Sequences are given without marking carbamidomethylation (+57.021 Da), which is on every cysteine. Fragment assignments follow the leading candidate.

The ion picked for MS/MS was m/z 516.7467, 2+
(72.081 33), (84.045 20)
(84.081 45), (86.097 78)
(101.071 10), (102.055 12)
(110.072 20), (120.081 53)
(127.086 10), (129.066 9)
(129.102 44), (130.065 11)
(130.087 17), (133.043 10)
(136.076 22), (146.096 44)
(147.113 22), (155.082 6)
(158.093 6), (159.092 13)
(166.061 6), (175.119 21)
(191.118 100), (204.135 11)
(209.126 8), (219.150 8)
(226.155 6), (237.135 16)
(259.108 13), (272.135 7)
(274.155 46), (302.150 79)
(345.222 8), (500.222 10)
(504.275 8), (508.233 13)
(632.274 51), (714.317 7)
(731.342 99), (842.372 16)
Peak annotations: 72.081 is V immonium, 84.045 is Q-NH3 immonium, 101.071 is Q immonium, 120.081 is F immonium, 146.096 is a(1)+, 158.093 is y(1)-NH3+, 175.119 is y(1)+, 272.135 is y(2)-NH3+, 274.155 is a(2)+, 302.150 is b(2)+, 500.222 is y(4)-NH3+, 508.233 is precursor-NH3++, 632.274 is y(5)+, 714.317 is y(6)-NH3+, 731.342 is y(6)+, 842.372 is y(7)-NH3+
Candidate sequences:
* [Delta:H(2)C(2)]-FQVDNNNR (0.40)

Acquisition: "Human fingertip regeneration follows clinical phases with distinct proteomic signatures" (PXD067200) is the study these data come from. Organism of origin: Homo sapiens. Conditions of this sample: material: wound fluid; clinical group: fingertip amputation wound; treatment: silicone finger cap. Digestion protease: trypsin. MS/MS acquired on Q Exactive HF.